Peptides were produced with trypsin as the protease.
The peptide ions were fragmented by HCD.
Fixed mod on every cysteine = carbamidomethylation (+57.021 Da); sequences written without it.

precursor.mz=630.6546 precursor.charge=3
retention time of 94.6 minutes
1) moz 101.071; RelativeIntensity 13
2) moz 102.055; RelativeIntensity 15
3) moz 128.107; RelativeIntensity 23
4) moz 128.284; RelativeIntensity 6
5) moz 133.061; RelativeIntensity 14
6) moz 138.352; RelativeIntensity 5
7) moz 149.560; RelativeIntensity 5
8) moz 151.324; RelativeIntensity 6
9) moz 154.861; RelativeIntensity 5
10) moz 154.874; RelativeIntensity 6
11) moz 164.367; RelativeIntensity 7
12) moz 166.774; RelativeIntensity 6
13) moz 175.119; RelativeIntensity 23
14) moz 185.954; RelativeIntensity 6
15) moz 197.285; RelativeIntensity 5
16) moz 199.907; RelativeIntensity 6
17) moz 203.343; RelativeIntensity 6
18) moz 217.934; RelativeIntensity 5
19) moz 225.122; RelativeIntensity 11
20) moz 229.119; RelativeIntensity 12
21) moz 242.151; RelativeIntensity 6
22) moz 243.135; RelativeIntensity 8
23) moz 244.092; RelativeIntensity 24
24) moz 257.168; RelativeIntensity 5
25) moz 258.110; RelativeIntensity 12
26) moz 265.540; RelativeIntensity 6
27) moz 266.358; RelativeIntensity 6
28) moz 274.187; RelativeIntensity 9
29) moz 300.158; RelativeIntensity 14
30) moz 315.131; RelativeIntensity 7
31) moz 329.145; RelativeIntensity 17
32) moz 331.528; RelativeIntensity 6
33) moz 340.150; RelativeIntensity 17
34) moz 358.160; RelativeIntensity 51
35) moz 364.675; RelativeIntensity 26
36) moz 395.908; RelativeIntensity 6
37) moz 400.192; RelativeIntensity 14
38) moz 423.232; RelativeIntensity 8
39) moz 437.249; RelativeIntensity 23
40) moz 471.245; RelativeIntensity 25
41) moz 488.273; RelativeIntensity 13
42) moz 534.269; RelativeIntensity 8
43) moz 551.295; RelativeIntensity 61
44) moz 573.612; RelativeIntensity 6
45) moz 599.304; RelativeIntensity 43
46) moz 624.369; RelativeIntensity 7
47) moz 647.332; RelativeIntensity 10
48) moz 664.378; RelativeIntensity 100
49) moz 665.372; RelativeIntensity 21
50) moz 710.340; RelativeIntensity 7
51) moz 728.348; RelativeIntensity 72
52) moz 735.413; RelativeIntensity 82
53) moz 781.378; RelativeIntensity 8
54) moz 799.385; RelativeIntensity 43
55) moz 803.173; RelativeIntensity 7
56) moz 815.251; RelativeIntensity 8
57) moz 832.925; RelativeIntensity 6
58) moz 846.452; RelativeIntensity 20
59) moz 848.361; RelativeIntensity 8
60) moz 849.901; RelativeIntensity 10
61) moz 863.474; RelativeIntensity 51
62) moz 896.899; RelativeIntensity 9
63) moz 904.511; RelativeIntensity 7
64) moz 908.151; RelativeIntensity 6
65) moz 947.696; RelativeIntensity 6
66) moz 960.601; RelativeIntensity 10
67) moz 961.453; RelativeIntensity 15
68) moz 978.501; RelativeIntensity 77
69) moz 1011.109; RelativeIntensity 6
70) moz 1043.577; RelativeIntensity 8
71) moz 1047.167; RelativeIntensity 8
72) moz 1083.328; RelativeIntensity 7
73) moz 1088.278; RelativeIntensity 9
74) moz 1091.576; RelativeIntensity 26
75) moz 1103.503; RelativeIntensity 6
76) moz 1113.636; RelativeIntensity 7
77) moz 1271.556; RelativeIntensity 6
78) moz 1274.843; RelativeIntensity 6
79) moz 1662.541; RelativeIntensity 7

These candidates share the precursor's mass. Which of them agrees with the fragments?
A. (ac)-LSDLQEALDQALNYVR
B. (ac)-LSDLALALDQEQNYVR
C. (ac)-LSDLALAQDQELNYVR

A, (ac)-LSDLQEALDQALNYVR.

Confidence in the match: very likely
Peak annotations:
175.119 → y1
274.187 → y2
437.249 → y3
551.295 → y4
664.378 → y5
735.413 → y6
863.474 → y7
978.501 → y8
1091.576 → y9
243.135 → b2
358.160 → b3
471.245 → b4
599.304 → b5
728.348 → b6
799.385 → b7
534.269 → y4-NH3
846.452 → y7-NH3
225.122 → b2-H2O
340.150 → b3-H2O
710.340 → b6-H2O
781.378 → b7-H2O
128.107 → a1
229.119 → DL internal
242.151 → LQ internal
244.092 → DQ internal
258.110 → QE internal
300.158 → ALD internal
315.131 → DQA internal
329.145 → QEA internal
101.071 → Imm-Q
102.055 → Imm-E